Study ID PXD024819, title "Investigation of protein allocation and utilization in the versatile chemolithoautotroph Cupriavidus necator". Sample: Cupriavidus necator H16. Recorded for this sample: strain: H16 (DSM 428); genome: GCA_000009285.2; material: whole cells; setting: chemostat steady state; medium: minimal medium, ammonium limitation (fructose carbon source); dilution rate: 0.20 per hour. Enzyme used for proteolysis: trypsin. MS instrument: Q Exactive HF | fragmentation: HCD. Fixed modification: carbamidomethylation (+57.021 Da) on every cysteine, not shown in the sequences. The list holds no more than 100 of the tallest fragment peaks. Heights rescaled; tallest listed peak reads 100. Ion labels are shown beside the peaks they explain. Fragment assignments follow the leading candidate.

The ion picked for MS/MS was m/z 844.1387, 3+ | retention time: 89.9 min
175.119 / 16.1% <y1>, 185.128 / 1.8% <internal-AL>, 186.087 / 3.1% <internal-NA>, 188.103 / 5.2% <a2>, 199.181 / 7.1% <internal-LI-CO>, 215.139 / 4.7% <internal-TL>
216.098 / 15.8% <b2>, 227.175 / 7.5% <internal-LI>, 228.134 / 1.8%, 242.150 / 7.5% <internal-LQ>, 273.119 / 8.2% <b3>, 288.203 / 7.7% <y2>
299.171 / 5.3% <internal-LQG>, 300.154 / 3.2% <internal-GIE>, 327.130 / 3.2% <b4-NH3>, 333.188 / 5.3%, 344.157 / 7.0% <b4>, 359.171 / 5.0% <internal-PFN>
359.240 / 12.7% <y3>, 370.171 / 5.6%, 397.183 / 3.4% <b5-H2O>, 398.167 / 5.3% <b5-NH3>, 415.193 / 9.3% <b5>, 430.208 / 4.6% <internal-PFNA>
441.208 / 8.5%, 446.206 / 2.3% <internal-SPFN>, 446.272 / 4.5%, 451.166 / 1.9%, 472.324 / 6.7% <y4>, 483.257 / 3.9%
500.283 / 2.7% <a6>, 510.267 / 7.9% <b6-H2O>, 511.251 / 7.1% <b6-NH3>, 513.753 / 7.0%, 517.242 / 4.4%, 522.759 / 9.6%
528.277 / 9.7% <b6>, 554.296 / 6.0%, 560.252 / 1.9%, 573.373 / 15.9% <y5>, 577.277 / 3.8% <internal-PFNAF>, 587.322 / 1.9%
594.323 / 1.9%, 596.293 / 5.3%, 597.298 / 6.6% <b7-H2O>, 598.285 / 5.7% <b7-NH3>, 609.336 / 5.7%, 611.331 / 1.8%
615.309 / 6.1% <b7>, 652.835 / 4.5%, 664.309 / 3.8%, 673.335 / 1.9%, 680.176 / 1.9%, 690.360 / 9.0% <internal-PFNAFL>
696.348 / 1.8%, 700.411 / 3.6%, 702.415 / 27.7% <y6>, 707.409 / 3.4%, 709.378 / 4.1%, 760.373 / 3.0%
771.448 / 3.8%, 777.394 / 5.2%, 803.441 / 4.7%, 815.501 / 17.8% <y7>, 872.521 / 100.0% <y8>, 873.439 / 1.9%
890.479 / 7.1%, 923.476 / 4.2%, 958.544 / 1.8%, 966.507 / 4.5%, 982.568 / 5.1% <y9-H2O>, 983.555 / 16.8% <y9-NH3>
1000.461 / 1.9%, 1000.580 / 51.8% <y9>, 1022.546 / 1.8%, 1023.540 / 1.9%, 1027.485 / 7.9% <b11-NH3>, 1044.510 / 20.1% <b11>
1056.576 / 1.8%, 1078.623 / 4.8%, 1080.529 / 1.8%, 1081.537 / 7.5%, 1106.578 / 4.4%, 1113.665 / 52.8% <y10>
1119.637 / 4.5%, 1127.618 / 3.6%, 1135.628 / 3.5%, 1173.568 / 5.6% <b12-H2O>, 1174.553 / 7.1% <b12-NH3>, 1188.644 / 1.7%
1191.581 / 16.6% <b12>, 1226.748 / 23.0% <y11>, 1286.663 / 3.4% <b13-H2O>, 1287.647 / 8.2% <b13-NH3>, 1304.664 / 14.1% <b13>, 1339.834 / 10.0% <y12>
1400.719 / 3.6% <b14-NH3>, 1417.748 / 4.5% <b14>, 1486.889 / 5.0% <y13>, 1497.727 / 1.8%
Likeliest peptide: NTGAALSPFNAFLILQGIETLALR
Match confidence: 0.99
Modified residues: none
Chemical formula: C116H188N30O33
Monoisotopic mass: 2529.3955 Da
Precursor mass error: -0.5 ppm
Explained intensity: 78%
Bond coverage: 19 of 23
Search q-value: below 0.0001
Species: Cupriavidus necator
Residues whose order the peaks leave open: N1-T2, P8-A11